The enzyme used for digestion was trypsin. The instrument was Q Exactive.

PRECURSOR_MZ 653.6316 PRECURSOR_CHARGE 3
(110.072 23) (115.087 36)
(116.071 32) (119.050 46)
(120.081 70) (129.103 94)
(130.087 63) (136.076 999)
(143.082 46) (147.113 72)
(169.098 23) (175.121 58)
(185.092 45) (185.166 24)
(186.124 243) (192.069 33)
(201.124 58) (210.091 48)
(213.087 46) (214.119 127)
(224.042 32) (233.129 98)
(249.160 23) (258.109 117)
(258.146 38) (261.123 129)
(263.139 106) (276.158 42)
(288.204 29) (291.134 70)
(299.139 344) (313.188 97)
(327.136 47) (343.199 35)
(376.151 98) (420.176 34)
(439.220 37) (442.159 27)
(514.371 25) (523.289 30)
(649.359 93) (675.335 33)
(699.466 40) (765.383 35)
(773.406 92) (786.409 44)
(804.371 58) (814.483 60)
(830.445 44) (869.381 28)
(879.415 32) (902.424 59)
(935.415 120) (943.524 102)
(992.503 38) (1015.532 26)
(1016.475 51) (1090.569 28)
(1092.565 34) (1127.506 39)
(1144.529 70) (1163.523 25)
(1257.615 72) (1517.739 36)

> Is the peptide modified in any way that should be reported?
No.

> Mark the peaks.
imm. Y = 136.076, a(2) = 299.139, internal-PY = 261.123, internal-PY-CO = 233.129, internal-YDP = 376.151, y(1)-H2O = 129.103, y(5) = 649.359, y(1) = 147.113, y(10) = 1257.615, y(9) = 1144.529, y(1)-NH3 = 130.087, y(8) = 1016.475, b(2) = 327.136, internal-DP = 213.087, internal-DP-CO = 185.092, y(6) = 786.409, y(2) = 276.158, y(9)-NH3 = 1127.506, y(2)-H2O = 258.146, y(3) = 439.220, y(12) = 1517.739, b(3) = 442.159, imm. H = 110.072

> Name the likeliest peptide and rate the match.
{"YYDPYIQDDHPLYEK": "99%"}

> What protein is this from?
Putative 2-hydroxyacid dehydrogenase YoaD (yoaD, O34815), residues 191 to 205.

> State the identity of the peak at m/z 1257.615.
The ion at m/z 1257.615 is y(10), corresponding to the last 10 residues (IQDDHPLYEK), charge 1+.

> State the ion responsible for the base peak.
For m/z 136.076, the assignment is imm. Y: the immonium ion of tyrosine.

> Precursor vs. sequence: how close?
Against the calculated m/z of 653.6317, the error is -0.2 ppm.